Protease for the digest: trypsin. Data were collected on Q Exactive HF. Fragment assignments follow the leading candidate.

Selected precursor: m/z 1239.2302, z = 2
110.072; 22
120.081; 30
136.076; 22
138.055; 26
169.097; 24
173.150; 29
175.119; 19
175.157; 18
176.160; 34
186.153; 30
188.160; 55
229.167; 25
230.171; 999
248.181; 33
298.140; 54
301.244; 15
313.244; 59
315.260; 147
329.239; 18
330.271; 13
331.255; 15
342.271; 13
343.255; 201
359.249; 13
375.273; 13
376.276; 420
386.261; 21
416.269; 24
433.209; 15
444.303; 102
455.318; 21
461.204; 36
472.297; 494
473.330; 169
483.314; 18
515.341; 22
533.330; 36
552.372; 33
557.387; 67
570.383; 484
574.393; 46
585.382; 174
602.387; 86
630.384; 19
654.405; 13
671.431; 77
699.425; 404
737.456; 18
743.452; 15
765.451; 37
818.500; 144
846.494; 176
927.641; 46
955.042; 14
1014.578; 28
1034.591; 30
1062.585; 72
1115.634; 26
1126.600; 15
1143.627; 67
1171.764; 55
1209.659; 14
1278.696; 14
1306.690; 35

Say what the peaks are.
y1 = 376.28 | y2 = 473.33 | y3 = 570.38 | y4 = 927.64 | y6 = 1171.76 | b1 = 343.26 | b2 = 472.30 | b3 = 585.38 | b4 = 699.43 | b5 = 846.49 | b7 = 1014.58 | b8 = 1143.63 | b9 = 1306.69 | y1-NH3 = 359.25 | y2-H2O = 455.32 | y3-H2O = 552.37 | b8-NH3 = 1126.60 | a1 = 315.26 | a2 = 444.30 | a3 = 557.39 | a4 = 671.43 | a5 = 818.50 | a8 = 1115.63 | a9 = 1278.70 | PA internal = 169.10 | PAE internal = 298.14 | PAEY internal = 461.20 | PFK[TMT6plex] internal = 602.39 | YPFK[TMT6plex] internal = 765.45 | Imm-F = 120.08 | Imm-Y = 136.08 | whole tag = 230.17

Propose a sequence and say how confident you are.
[TMT6plex]-IEINFPAEYPFK[TMT6plex]PPK[TMT6plex], 0.99

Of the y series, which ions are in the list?
y1, y2, y3, y4 and y6.

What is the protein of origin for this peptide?
Ubiquitin-conjugating enzyme E2 L3 (Ube2l3, P68037), residues 53 to 67.

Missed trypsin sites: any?
None present.

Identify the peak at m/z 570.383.
The ion at m/z 570.383 is y3, corresponding to the last 3 residues (PPK), charge 1+.